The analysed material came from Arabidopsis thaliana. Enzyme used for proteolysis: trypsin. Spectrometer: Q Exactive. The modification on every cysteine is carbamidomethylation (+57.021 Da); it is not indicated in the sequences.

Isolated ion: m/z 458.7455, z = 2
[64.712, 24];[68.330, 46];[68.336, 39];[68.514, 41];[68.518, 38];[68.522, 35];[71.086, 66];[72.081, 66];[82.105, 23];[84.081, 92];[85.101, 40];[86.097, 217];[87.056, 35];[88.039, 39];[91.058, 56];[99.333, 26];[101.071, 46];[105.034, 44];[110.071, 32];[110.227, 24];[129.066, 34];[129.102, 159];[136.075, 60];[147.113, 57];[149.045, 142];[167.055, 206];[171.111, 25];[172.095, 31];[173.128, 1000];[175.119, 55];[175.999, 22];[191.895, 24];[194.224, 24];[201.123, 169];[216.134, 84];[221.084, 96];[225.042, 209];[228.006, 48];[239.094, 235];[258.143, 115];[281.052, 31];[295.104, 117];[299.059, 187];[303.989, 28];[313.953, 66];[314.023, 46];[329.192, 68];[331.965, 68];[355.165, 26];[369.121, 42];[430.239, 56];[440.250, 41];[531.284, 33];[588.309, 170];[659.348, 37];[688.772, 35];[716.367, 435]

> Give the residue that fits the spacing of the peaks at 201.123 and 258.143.
Between the peaks lies a gap of 57.020, matching glycine (G), for which the residue mass is 57.021.

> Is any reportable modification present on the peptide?
Modifications to report: none.

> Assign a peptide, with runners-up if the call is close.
{"SIGAGTTPGR": "near certain"}

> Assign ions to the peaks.
mz,ion
86.10,imm. L/I
101.07,int GA-CO
129.07,int GA
171.11,int IG
173.13,a2
175.12,y1
201.12,b2
258.14,b3
329.19,y3
430.24,y4
531.28,y5
659.35,y7
716.37,y8

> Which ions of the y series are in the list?
y1, y3, y4, y5, y7 and y8.

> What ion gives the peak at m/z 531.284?
The peak at m/z 531.284 belongs to y5, i.e. the last 5 residues (TTPGR), charge 1+.

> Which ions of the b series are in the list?
b2 and b3.